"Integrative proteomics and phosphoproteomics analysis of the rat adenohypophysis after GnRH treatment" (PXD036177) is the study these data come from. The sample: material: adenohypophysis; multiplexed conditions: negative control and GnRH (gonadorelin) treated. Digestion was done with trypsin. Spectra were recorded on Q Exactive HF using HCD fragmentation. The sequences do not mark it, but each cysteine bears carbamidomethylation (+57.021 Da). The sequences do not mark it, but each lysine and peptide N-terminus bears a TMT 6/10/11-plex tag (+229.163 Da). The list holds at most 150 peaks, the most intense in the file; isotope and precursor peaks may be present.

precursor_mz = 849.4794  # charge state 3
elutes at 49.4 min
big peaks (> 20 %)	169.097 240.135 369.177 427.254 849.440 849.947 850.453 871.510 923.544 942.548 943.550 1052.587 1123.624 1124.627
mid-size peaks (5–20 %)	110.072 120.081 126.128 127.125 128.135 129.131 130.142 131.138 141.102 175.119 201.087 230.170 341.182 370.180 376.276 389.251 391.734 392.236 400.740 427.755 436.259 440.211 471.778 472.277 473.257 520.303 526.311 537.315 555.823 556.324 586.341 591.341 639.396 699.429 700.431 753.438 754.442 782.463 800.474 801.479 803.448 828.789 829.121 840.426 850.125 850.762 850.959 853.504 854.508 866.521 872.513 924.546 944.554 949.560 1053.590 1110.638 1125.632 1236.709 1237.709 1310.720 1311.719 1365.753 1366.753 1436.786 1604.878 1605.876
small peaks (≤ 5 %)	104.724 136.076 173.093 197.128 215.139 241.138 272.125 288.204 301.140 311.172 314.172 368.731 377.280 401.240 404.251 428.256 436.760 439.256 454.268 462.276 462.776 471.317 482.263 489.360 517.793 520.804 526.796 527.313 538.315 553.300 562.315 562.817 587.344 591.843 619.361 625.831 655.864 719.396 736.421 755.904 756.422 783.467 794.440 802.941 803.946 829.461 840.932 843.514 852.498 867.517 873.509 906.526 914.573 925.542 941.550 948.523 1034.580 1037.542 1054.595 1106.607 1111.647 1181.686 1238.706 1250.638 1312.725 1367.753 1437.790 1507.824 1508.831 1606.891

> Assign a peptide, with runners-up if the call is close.
QDLLTAAPAAEIAEGLNLHTIR
ID confidence: 99%
Alternative assignments: none close

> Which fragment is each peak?
175.119 is y1; 288.204 is y2; 389.251 is y3; 526.311 is y4; 639.396 is y5; 753.438 is y6; 866.521 is y7; 923.544 is y8; 462.276 is y8++; 1052.587 is y9; 526.796 is y9++; 1123.624 is y10; 562.315 is y10++; 1236.709 is y11; 1365.753 is y12; 1436.786 is y13; 1507.824 is y14; 1604.878 is y15; 802.941 is y15++; 473.257 is b2; 586.341 is b3; 699.429 is b4; 800.474 is b5; 871.510 is b6; 942.548 is b7; 1110.638 is b9; 1310.720 is b11; 906.526 is y8-NH3; 1034.580 is y9-H2O; 517.793 is y9-H2O++; 1106.607 is y10-NH3; 782.463 is b5-H2O; 853.504 is b6-H2O; 843.514 is a6; 141.102 is internal-AP-CO; 169.097 is internal-AP; 173.093 is internal-TA; 197.128 is internal-LT-H2O; 201.087 is internal-AE; 215.139 is internal-LT; 240.135 is internal-AAP; 272.125 is internal-AAE; 311.172 is internal-AAPA; 314.172 is internal-AEI; 341.182 is internal-TAAP; 369.177 is internal-PAAE; 482.263 is internal-PAAEI; 553.300 is internal-PAAEIA; 110.072 is imm. H; 230.170 is cleaved tag; 126.128 is reporter; 127.125 is reporter; 128.135 is reporter; 129.131 is reporter; 130.142 is reporter; 131.138 is reporter; 241.138 is internal-AAP isotope; 370.180 is internal-PAAE isotope; 462.776 is y8++ isotope; 527.313 is y4 isotope; 562.817 is y10++ isotope; 587.344 is b3 isotope; 700.431 is b4 isotope; 754.442 is y6 isotope; 783.467 is b5-H2O isotope; 801.479 is b5 isotope; 803.448 is y15++ isotope; 803.946 is y15++ 2nd isotope; 854.508 is b6-H2O isotope; 867.517 is y7 isotope; 872.513 is b6 isotope; 873.509 is b6 2nd isotope; 924.546 is y8 isotope; 925.542 is y8 2nd isotope; 943.550 is b7 isotope; 944.554 is b7 2nd isotope; 1053.590 is y9 isotope; 1054.595 is y9 2nd isotope; 1111.647 is b9 isotope; 1124.627 is y10 isotope; 1125.632 is y10 2nd isotope; 1237.709 is y11 isotope; 1238.706 is y11 2nd isotope; 1311.719 is b11 isotope; 1312.725 is b11 2nd isotope; 1366.753 is y12 isotope; 1367.753 is y12 2nd isotope; 1437.790 is y13 isotope; 1508.831 is y14 isotope; 1605.876 is y15 isotope; 1606.891 is y15 2nd isotope

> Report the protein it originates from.
ADP-ribosylation factor-like protein 3 (Arl3, P37996), residues 128 to 149.

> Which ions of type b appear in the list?
b2, b3, b4, b5, b6, b7, b9 and b11.